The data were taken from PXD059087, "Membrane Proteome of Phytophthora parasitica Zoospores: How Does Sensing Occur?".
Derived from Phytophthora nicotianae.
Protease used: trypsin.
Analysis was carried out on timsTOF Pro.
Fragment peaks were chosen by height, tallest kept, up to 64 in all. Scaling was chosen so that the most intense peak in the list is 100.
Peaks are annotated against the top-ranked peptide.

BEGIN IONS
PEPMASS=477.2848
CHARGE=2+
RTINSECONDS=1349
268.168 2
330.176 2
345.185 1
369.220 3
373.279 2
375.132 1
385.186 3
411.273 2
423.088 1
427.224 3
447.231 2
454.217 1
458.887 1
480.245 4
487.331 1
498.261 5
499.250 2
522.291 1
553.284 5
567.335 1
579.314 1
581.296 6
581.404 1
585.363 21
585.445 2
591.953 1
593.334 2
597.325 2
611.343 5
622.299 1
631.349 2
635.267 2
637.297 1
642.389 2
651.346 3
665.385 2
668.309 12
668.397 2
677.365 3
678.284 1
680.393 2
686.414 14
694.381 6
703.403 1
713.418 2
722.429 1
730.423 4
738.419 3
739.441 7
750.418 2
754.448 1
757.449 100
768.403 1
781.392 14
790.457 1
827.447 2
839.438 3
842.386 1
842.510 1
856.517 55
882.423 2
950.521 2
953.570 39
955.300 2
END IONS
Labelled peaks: b3 at 268.17, b4 at 369.22, y3 at 373.28, int TPDI at 427.22, b6 at 581.30, y5 at 585.36, y6-H2O at 668.40, y6 at 686.41, b7 at 694.38, y7-H2O at 739.44, y7 at 757.45, y8 at 856.52, p at 953.57
Rank 1: PVATPDILK, 0.99
PTMs: none | Backbone bonds with an ion: 6 of 8 | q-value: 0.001 | Termini: one end was not made by the enzyme | Residues whose order the peaks leave open: P5-D6, L8-K9